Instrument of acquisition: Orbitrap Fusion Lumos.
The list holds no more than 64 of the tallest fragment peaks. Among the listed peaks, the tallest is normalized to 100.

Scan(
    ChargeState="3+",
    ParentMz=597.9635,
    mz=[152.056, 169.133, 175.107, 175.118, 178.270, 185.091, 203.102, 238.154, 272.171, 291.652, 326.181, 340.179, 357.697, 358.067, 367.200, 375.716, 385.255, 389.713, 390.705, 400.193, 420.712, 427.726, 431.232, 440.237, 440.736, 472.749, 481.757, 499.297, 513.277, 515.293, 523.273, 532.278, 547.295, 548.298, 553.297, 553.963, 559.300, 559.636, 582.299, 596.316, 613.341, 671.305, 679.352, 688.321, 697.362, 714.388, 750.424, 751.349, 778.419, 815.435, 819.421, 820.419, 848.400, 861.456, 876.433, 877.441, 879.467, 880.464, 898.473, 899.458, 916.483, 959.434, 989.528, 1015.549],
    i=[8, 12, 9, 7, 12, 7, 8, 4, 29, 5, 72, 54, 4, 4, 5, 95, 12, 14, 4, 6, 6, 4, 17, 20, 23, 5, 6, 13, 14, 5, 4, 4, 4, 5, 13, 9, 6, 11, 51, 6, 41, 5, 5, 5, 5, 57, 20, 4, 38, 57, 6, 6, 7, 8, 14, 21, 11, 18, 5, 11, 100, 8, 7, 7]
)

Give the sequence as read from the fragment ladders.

Precursor record: m/z 597.9635 | charge 3+ | neutral mass 1790.869 Da.

Here is the y series, read from the C-terminus and starting from water plus a proton (19.018):
y1 175.118: +156.100 = R
y2 272.171: +97.053 = P
y3 385.255: +113.084 = L/I
y4 499.297: +114.042 = N
y5 613.341: +114.044 = N
y6 714.388: +101.047 = T
y7 815.435: +101.047 = T
y8 916.483: +101.048 = T
y9 1015.549: +99.066 = V
Intact peptide (MH+) less the final y ion: 776.33 = unidentified residues

The b series is read from the N-terminus and starts from a proton (1.007):
b ion 400.193: +399.186 = unidentified residues
b ion 513.277: +113.084 = L/I

b 513.277 plus y 1015.549 differs from the neutral mass plus two protons by 264.06 = unidentified residues

These steps get as far as [gap 399.186]L[gap 264.06]VTTTNNLPR, leaving the gaps open. Each L may be isoleucine.

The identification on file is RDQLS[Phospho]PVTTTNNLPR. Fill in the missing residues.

Gap 399.186 -> RDQ (399.187)
Gap 264.06 -> S[Phospho]P (264.051)
Total: 1790.868 Da calculated, 1790.869 Da from the precursor.

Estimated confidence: 0.99
Peak identities: 175.107 is internal TT-CO, 175.118 is y1, 185.091 is internal TT-H2O, 203.102 is internal TT, 272.171 is y2, 291.652 is b5-H3PO4(2+), 340.179 is b6-H3PO4(2+), 357.697 is y6(2+), 385.255 is y3, 389.713 is b7-H3PO4(2+), 400.193 is b3, 440.237 is b8-H3PO4(2+), 499.297 is y4, 513.277 is b4, 548.298 is y10-NH3(2+), 582.299 is b5-H3PO4, 596.316 is y5-NH3, 613.341 is y5, 679.352 is b6-H3PO4, 697.362 is y6-NH3, 714.388 is y6, 778.419 is b7-H3PO4, 815.435 is y7, 879.467 is b8-H3PO4, 898.473 is y8-H2O, 899.458 is y8-NH3, 916.483 is y8, 959.434 is b8-H2O, 1015.549 is y9